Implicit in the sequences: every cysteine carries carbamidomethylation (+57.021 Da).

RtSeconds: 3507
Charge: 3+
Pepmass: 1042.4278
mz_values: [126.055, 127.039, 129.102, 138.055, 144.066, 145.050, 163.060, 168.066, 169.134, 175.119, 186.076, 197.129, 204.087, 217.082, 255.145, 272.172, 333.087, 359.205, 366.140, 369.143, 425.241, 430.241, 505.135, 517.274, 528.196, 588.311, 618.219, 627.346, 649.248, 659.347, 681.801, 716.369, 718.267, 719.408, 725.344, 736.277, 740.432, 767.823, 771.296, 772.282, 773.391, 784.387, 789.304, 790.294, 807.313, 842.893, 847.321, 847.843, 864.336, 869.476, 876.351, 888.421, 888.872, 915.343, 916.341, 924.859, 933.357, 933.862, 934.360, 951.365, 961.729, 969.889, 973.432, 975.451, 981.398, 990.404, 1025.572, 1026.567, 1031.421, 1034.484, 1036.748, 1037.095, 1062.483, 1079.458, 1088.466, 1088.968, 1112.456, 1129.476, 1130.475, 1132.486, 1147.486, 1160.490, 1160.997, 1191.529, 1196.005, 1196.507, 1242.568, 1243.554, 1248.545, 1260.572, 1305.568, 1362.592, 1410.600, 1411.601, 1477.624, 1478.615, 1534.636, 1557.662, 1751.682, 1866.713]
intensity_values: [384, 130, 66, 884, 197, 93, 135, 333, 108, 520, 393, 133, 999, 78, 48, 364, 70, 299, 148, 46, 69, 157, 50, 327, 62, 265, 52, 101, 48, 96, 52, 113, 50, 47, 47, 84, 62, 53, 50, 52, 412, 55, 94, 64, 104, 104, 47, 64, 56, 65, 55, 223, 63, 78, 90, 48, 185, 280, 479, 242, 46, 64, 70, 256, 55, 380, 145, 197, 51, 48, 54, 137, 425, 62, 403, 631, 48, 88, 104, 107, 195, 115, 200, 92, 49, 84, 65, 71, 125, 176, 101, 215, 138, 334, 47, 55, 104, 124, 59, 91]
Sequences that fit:
- SESGSSNSAGSPVLNGCGDGGGESSDGGAASASPR (prob. 0.90)
Precursor error: -8.2 ppm; Matched intensity: 43%; Observed mass: 3124.262 Da
Peak identities:
- 175.119: y1
- 1062.483: y12
- 773.391: y9
- 272.172: y2
- 1411.601: y32++
- 517.274: y5
- 359.205: y3
- 588.311: y6
- 975.451: y11
- 951.365: b11
- 888.421: y10
- 1362.592: y16
- 1147.486: b13
- 1260.572: b14
- 430.241: y4
- 197.129: int. PV
- 1248.545: y14
- 716.369: y8
- 169.134: int. PV-CO
- 807.313: b9
- 1534.636: y18
- 1130.475: b13-H2O isotope
- 1305.568: y15
- 659.347: y7
- 789.304: b9-H2O
- 1191.529: y13
- 1129.476: b13-H2O
- 736.277: b8
- 217.082: b2
- 1243.554: b14-NH3
- 333.087: int. CGD
- 1242.568: b14-H2O
- 790.294: b9-NH3
- 847.843: y19++
- 1079.458: y24-NH3++
- 1751.682: y20
- 864.336: b10
- 1478.615: y17 isotope
- 876.351: y20++
- 981.398: y22-NH3++
- 767.823: y18++
- 681.801: y16++
- 718.267: b8-H2O
- 649.248: b7
- 924.859: y21-NH3++
- 255.145: y2-NH3
- 1477.624: y17

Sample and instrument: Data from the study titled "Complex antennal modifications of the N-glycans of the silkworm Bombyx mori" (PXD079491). Sample source (organism): Bombyx mori. Sample conditions: extract: HILIC glycopeptide enrichment, trypsin in-solution digest. Digest: trypsin. Instrument: Q Exactive HF, HCD.